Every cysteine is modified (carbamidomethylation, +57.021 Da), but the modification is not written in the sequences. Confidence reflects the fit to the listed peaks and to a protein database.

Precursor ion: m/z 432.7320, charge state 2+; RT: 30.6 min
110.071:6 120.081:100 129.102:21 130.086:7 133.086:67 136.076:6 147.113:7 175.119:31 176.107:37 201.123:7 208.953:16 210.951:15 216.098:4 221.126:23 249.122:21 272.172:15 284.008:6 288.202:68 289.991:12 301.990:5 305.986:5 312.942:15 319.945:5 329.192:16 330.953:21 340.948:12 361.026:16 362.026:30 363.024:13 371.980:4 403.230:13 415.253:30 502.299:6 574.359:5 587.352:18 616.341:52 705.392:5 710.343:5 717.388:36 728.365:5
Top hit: FTNVDIR
Estimated confidence: 0.99
Modified residues: none | Formula: C38H61N11O12 | Backbone bonds with an ion: 6 of 6 | Protein: Multiple epidermal growth factor-like domains protein 8 (MEGF8, Q7Z7M0) | Position in protein: 2484-2490 | Protein's organism: Homo sapiens | Neutral mass: 863.449 Da | Stretches of unproven order: none
Annotated peaks: immonium F 120.081, y1 175.119, internal TN 216.098, a2 221.126, b2 249.122, y2 288.202, y3 403.230, y4 502.299, y5 616.341, y6 717.388

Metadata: The sample derives from Homo sapiens. Digestion of the proteins employed trypsin. For these spectra the fragmentation method was HCD.